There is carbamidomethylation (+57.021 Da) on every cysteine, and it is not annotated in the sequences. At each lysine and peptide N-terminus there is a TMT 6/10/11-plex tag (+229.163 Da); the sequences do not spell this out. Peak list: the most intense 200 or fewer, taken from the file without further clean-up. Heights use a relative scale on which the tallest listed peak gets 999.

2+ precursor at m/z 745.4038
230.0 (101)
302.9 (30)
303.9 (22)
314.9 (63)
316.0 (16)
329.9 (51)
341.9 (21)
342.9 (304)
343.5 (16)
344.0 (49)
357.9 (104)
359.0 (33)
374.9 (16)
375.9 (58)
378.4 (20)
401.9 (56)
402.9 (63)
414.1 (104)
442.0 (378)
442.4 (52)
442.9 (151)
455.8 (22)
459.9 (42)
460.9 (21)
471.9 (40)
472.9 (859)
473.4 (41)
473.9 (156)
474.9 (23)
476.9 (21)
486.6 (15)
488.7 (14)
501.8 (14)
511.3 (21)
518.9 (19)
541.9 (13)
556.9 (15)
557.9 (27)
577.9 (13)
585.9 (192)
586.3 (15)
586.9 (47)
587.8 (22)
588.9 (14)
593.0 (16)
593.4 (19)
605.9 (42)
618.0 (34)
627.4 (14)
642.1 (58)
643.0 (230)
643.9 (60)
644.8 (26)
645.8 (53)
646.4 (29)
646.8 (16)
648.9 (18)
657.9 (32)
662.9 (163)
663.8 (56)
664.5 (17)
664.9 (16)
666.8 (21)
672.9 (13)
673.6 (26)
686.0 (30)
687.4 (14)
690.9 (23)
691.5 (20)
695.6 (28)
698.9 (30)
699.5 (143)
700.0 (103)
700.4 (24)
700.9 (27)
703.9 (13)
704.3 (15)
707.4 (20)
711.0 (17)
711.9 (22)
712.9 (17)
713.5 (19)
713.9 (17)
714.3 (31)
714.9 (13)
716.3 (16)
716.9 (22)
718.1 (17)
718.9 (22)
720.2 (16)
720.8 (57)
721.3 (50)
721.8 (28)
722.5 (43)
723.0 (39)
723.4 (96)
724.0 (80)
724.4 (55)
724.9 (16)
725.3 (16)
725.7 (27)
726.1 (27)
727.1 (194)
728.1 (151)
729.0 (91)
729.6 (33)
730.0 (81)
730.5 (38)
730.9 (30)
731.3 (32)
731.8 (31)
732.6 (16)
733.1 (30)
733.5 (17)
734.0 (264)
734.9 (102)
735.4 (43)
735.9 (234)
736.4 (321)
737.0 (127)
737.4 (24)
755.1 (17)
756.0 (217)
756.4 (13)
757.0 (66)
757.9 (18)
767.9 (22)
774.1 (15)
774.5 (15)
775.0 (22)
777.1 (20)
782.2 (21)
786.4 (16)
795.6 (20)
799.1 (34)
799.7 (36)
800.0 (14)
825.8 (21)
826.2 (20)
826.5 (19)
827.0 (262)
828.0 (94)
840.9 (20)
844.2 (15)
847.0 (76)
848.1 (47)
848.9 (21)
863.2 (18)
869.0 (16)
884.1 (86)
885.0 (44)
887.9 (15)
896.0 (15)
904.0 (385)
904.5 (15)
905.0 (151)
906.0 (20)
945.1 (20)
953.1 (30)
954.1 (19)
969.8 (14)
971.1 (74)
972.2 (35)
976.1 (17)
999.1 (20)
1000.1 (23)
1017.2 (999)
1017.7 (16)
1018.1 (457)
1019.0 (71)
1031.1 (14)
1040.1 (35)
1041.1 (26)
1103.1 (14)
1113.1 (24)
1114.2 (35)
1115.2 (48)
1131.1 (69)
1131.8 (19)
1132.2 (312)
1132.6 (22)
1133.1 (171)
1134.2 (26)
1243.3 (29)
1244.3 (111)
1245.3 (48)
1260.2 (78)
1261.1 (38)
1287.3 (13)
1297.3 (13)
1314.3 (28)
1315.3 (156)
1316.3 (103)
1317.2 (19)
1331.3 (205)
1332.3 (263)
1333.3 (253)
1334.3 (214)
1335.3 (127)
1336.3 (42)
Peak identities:
* 605.9 = y5
* 662.9 = y6
* 734.0 = y7
* 847.0 = y8
* 904.0 = y9
* 1017.2 = y10
* 1132.2 = y11
* 357.9 = b1
* 472.9 = b2
* 585.9 = b3
* 643.0 = b4
* 756.0 = b5
* 827.0 = b6
* 884.1 = b7
* 971.1 = b8
* 1131.1 = b9
* 1244.3 = b10
* 1315.3 = b11
* 716.9 = y7-NH3
* 1000.1 = y10-NH3
* 1115.2 = y11-NH3
* 455.8 = b2-NH3
* 953.1 = b8-H2O
* 1113.1 = b9-H2O
* 329.9 = a1
* 557.9 = a3
* 736.4 = precursor-H2O++
* 643.9 = b4 iso1
* 663.8 = y6 iso1
* 734.9 = y7 iso1
* 828.0 = b6 iso1
* 848.1 = y8 iso1
* 885.0 = b7 iso1
* 972.2 = b8 iso1
* 1245.3 = b10 iso1
* 1316.3 = b11 iso1
Candidate sequences:
* QDLGLAGSCLAR	0.99
Molecular formula: C59[13C]4H109N18[15N]O20S; Monoisotopic mass: 1488.7922 Da; Bond coverage: 11 of 11; Protein match: Collagen alpha-2(IV) chain (COL4A2, P08572); Residues: 1529-1540; Order not shown by the fragments: none

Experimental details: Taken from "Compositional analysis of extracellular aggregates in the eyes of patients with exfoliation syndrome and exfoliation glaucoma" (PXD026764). The sample analysed here came from Homo sapiens. Sample conditions: material: lens capsule; fraction: 23% acetonitrile elution step. enzyme=trypsin. The peptide ions were fragmented by CID; the mass spectrometer was Orbitrap Fusion. MS2 resolution: low (0.5 m/z tolerance).